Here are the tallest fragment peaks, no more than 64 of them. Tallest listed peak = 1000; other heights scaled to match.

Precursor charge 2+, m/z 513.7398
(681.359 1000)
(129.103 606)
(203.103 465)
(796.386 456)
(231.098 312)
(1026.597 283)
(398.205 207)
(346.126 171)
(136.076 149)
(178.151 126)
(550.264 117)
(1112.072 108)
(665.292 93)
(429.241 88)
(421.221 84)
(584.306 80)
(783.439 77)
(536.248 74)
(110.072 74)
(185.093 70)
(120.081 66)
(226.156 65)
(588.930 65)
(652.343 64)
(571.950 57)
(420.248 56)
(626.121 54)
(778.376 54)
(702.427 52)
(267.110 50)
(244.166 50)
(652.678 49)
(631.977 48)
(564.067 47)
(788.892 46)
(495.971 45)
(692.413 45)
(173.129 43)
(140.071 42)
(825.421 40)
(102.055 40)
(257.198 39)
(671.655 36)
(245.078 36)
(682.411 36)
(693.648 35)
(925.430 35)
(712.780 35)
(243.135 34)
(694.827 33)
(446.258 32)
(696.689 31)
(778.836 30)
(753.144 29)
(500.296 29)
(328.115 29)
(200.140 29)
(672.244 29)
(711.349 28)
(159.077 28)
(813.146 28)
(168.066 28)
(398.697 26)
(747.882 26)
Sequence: TEDPSVHEI
Conf.: 99%
Lower-ranked matches: none close
Theoretical neutral mass: 1025.4666 Da
Mass error: -1.5 ppm
Bonds covered: 5 of 8
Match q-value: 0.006
Source protein: Armadillo repeat-containing X-linked protein 4 (ARMCX4, Q5H9R4)
Protein positions: 2053-2061
Measured neutral mass: 1025.465 Da
Stretches of unproven order: S5-V6, H7-I9
Annotated peaks:
(681.359 1000) "y6"
(129.103 606) "?"
(203.103 465) "a2"
(796.386 456) "y7"
(231.098 312) "b2"
(1026.597 283) "?"
(398.205 207) "y3"
(346.126 171) "b3"
(136.076 149) "?"
(178.151 126) "?"
(550.264 117) "internal-PSVHE"
(1112.072 108) "?"
(665.292 93) "?"
(429.241 88) "?"
(421.221 84) "internal-PSVH"
(584.306 80) "y5"
(783.439 77) "?"
(536.248 74) "?"
(110.072 74) "Imm-H"
(185.093 70) "internal-PS"
(120.081 66) "?"
(226.156 65) "?"
(588.930 65) "?"
(652.343 64) "?"
(571.950 57) "?"
(420.248 56) "?"
(626.121 54) "?"
(778.376 54) "y7-H2O"
(702.427 52) "?"
(267.110 50) "internal-HE"
(244.166 50) "?"
(652.678 49) "?"
(631.977 48) "?"
(564.067 47) "?"
(788.892 46) "?"
(495.971 45) "?"
(692.413 45) "?"
(173.129 43) "?"
(140.071 42) "?"
(825.421 40) "?"
(102.055 40) "Imm-E"
(257.198 39) "?"
(671.655 36) "?"
(245.078 36) "internal-ED"
(682.411 36) "?"
(693.648 35) "?"
(925.430 35) "y8"
(712.780 35) "?"
(243.135 34) "y2-H2O"
(694.827 33) "?"
(446.258 32) "?"
(696.689 31) "?"
(778.836 30) "?"
(753.144 29) "?"
(500.296 29) "?"
(328.115 29) "b3-H2O"
(200.140 29) "?"
(672.244 29) "?"
(711.349 28) "?"
(159.077 28) "?"
(813.146 28) "?"
(168.066 28) "?"
(398.697 26) "y7++"
(747.882 26) "?"

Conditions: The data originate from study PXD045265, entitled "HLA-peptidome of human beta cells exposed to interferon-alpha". The sample was prepared from Homo sapiens. Sample conditions: strain: ECN90 beta-cell line; material: pancreatic beta cells; treatment: interferon-alpha; fraction: even HPLC fractions pool. Measurement was carried out with no protease digestion. Instrument used: Q Exactive HF.